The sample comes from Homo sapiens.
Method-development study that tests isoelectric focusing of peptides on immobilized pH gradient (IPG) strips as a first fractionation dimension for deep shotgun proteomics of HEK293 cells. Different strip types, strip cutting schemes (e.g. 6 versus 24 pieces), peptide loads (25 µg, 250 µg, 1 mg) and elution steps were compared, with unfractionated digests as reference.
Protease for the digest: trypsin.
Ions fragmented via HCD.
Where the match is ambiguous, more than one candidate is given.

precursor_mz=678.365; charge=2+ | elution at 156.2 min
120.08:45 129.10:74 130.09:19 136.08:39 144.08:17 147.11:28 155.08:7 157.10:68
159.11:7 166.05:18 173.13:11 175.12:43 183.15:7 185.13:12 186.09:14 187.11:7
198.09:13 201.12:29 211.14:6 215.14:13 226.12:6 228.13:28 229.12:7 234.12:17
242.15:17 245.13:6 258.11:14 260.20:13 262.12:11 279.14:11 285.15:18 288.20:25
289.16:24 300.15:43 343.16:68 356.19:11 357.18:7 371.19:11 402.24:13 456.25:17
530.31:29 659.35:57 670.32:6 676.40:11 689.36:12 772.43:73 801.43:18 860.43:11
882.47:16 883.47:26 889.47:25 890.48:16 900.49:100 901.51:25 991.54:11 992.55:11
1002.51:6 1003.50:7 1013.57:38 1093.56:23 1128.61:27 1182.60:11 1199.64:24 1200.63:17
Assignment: [Carbamyl]-LADIQIEQLNR
Estimated probability: 0.99
PTMs: carbamylation on the N-terminus
Chemical formula: C57H98N18O20
Calculated monoisotopic mass: 1354.7205 Da
Matched intensity: 60%
Backbone bonds with an ion: 10 of 10
Precursor neutral mass: 1354.715 Da
Order not shown by the fragments: none
Labelled peaks: [(129.10, "a1"), (157.10, "b1"), (175.12, "y1"), (201.12, "internal DI-CO"), (228.13, "b2"), (229.12, "internal DI"), (242.15, "internal IQ"), (258.11, "internal EQ"), (289.16, "y2"), (300.15, "internal ADI"), (343.16, "b3"), (356.19, "internal QLN"), (357.18, "internal DIQ"), (371.19, "internal QIE"), (402.24, "y3"), (456.25, "b4"), (530.31, "y4"), (659.35, "y5"), (772.43, "y6"), (882.47, "y7-H2O"), (883.47, "y7-NH3"), (900.49, "y7"), (1013.57, "y8"), (1128.61, "y9"), (1199.64, "y10")]